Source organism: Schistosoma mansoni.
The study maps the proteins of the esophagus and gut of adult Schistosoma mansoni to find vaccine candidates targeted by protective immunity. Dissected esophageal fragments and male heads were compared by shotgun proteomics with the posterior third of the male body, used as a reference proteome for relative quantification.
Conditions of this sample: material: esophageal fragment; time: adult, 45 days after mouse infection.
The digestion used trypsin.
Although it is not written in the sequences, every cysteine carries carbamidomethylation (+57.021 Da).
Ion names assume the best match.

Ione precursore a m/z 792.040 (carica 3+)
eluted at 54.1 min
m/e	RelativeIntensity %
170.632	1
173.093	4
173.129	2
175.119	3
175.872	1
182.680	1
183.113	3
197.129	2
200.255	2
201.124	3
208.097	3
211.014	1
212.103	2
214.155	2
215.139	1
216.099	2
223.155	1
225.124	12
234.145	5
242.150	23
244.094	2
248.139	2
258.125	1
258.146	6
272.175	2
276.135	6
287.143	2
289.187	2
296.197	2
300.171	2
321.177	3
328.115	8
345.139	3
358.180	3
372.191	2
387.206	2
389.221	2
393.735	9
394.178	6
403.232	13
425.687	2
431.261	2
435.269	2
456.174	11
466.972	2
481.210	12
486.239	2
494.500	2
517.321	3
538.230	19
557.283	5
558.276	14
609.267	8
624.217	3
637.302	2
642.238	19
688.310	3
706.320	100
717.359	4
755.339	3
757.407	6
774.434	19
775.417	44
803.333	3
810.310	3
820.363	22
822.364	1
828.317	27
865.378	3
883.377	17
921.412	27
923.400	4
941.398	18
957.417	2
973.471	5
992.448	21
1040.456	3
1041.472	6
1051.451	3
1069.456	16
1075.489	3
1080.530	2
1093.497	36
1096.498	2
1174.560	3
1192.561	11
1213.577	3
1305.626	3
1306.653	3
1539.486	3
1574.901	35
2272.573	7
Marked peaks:
m/z 173.093: int. TA
m/z 173.129: int. VT-28
m/z 183.113: int. VT-18
m/z 201.124: int. VT
m/z 212.103: int. NP
m/z 214.155: a2
m/z 216.099: int. TN
m/z 225.124: b2-17
m/z 234.145: y2
m/z 242.150: b2
m/z 244.094: int. DQ
m/z 272.175: int. WI-28
m/z 300.171: int. WI
m/z 328.115: int. PDD
m/z 394.178: y3
m/z 456.174: int. QPDD
m/z 481.210: y4
m/z 486.239: int. GEWI
m/z 538.230: y5
m/z 609.267: y6
m/z 642.238: int. PDDQGE
m/z 688.310: y7-18
m/z 706.320: y7
m/z 803.333: y8-17
m/z 820.363: y8
m/z 865.378: b8-18
m/z 883.377: b8
m/z 921.412: y9
m/z 992.448: y10
m/z 1041.472: a9
m/z 1051.451: b9-18
m/z 1069.456: b9
m/z 1075.489: y11-18
m/z 1093.497: y11
m/z 1174.560: y12-18
m/z 1192.561: y12
Best candidate: IQPDDQGEWIVTATNPAGSCSK (0.99)
PTMs: only the fixed ones
Theoretical neutral mass: 2373.0907 Da
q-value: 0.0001